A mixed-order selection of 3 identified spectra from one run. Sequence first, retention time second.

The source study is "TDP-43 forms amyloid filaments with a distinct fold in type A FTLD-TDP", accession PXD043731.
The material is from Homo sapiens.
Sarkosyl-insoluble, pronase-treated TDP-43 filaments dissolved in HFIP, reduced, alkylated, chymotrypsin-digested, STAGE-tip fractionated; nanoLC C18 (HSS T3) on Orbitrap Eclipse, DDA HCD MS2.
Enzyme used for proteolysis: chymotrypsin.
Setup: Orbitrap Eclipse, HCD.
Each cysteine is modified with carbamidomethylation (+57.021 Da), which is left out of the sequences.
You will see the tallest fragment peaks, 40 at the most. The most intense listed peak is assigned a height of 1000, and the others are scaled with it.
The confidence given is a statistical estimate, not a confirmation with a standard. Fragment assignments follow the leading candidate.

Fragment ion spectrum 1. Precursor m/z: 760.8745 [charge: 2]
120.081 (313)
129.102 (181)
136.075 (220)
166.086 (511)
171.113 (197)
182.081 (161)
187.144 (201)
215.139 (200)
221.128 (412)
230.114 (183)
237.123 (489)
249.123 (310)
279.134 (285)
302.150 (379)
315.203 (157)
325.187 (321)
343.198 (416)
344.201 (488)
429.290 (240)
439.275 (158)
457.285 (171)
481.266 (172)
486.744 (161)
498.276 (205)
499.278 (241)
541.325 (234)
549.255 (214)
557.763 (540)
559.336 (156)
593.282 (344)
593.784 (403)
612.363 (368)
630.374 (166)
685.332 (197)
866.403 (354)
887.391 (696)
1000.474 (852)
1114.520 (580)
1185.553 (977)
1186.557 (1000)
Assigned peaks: 166.086 (y1); 237.123 (y2); 249.123 (b2); 685.332 (b6); 887.391 (b8); 1000.474 (b9); 1114.520 (b10); 557.763 (b10 2+); 1185.553 (b11); 593.282 (b11 2+); 344.201 (b3-H2O); 549.255 (b10-NH3 2+); 221.128 (a2); 171.113 (int. IG); 120.081 (F immonium); 593.784 (b11 2+ iso1); 1186.557 (b11 iso1)
Top candidate: TFIGHESDINAVAF (confidence 0.99)
Retention time: 83.3 min

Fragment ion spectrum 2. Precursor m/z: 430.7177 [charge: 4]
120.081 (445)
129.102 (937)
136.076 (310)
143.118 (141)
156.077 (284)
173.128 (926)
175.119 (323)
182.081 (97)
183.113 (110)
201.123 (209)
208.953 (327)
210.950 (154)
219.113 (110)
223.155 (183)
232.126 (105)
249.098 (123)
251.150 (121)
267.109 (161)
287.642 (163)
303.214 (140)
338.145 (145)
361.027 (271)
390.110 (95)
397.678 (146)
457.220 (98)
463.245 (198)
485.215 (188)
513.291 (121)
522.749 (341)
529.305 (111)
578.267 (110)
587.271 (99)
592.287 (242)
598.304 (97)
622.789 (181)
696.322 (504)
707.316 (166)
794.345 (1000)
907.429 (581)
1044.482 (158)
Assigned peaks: 175.119 (y1); 303.214 (y2); 463.245 (y3); 232.126 (y3 2+); 592.287 (y4); 707.316 (y5); 794.345 (y6); 397.678 (y6 2+); 907.429 (y7); 1044.482 (y8); 522.749 (y8 2+); 587.271 (y9 2+); 622.789 (y10 2+); 696.322 (y11 2+); 287.642 (y4-H2O 2+); 578.267 (y9-H2O 2+); 173.128 (int. TV-CO); 183.113 (int. TV-H2O); 201.123 (int. TV); 219.113 (int. FA); 223.155 (int. HI-CO); 249.098 (int. EH-H2O); 251.150 (int. HI); 267.109 (int. EH); 338.145 (int. AEH); 485.215 (int. FAEH); 120.081 (F immonium)
Top candidate: KTVFAEHISDECKR (confidence 0.99)
Retention time: 23.6 min

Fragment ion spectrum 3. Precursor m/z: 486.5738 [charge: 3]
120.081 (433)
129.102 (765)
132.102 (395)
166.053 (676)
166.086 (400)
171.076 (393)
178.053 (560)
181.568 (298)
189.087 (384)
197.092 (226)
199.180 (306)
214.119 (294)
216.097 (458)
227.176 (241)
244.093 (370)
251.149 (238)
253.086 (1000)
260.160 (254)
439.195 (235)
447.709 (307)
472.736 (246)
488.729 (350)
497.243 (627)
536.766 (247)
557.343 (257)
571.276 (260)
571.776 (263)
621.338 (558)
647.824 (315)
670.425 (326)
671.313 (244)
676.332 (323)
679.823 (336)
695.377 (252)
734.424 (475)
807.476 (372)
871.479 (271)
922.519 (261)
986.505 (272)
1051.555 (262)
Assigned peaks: 166.053 (y1); 253.086 (y2); 621.338 (y5); 734.424 (y6); 871.479 (y7); 986.505 (y8); 679.823 (y11 2+); 214.119 (b2); 497.243 (b8 2+); 189.087 (y2-CH4SO); 557.343 (y5-CH4SO); 670.425 (y6-CH4SO); 1051.555 (y9-CH4SO); 647.824 (y11-CH4SO 2+); 671.313 (y11-NH3 2+); 197.092 (b2-NH3); 488.729 (b8-NH3 2+)
Top candidate: VNEEDHLRVISM[Oxidation] (confidence 0.99)
Retention time: 36.4 min